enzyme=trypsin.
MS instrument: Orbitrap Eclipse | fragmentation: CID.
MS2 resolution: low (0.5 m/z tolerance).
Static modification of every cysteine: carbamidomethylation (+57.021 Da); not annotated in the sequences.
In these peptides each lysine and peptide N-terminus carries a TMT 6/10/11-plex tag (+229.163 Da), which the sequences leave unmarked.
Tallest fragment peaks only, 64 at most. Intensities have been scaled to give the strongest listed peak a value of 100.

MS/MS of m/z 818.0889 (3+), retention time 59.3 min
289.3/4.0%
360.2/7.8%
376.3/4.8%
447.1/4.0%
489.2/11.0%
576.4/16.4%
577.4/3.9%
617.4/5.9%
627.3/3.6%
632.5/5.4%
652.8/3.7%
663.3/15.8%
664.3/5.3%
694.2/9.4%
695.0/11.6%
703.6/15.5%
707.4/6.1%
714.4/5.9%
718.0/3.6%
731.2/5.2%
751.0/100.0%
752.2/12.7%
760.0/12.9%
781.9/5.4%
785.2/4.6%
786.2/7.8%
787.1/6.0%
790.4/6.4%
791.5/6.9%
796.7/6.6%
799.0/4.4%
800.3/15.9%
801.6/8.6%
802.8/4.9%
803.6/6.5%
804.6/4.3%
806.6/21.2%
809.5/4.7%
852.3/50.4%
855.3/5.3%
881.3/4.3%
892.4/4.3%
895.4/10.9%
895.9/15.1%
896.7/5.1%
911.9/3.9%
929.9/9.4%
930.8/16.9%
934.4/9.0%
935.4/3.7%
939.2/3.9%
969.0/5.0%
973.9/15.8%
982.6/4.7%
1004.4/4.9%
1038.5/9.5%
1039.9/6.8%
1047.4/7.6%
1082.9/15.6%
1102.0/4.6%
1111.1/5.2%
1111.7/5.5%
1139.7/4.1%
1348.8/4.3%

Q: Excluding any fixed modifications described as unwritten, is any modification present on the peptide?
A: Negative.

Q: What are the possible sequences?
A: FTSSPQAREATLLASSSEAGGR
Reliability: 98%

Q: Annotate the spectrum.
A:
289.3  y3
360.2  y4
489.2  y5
576.4  y6
577.4  y6 isotope
617.4  b9++
652.8  b10++
663.3  y7
664.3  y7 isotope
694.2  b11-H2O++
703.6  b11++
751.0  b12-H2O++
760.0  b12++
852.3  y17++ or b14++
895.9  b15++
929.9  b16-H2O++
934.4  y10
973.9  b17-H2O++ or b17-NH3++
982.6  b17++
1082.9  b19++
1111.1  b20++
1139.7  b21++
1348.8  y14